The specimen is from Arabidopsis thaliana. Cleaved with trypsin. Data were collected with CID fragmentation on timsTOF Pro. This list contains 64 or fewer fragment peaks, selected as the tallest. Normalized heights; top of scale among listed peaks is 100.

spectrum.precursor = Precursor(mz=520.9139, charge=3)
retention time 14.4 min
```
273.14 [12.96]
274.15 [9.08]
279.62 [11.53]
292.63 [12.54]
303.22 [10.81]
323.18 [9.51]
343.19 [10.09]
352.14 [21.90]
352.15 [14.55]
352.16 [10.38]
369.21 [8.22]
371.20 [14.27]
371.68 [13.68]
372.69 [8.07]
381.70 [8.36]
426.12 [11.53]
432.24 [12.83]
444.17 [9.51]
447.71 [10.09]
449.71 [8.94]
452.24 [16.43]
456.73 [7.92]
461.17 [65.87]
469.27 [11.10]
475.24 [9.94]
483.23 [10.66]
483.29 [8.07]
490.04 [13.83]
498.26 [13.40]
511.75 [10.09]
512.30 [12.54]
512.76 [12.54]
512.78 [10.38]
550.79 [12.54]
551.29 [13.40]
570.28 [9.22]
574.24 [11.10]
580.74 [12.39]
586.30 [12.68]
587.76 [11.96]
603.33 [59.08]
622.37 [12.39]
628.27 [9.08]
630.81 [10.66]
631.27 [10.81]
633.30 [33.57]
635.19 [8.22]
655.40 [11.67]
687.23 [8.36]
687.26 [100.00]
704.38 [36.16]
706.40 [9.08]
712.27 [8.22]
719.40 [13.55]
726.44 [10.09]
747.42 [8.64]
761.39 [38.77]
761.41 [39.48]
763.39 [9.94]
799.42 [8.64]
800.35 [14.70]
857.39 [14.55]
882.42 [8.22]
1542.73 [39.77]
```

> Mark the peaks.
y2 = 303.22 | y5 = 603.33 | y6 = 704.38 | y7 = 761.39 | y10^2+ = 550.79 | y11^2+ = 630.81 | b3 = 461.17 | b5 = 687.26 | b6 = 800.35 | b7 = 857.39 | y5-17 = 586.30 | y7-17^2+ = 372.69 | a2 = 273.14 | internal-PELGT = 498.26 | y10^2+ M+1 = 551.29

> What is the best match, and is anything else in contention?
HYC(+57.02)PELGTNADRK
Confidence: 99%
Alternatives: none close

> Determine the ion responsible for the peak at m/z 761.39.
m/z 761.39: y7, the last 7 residues (GTNADRK), charge 1+.

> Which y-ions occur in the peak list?
y2, y5, y6, y7, y10 and y11.

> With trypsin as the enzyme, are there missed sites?
Yes; the enzyme missed 1, after R12.

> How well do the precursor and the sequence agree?
Error +3.1 ppm vs. calculated m/z 520.9123.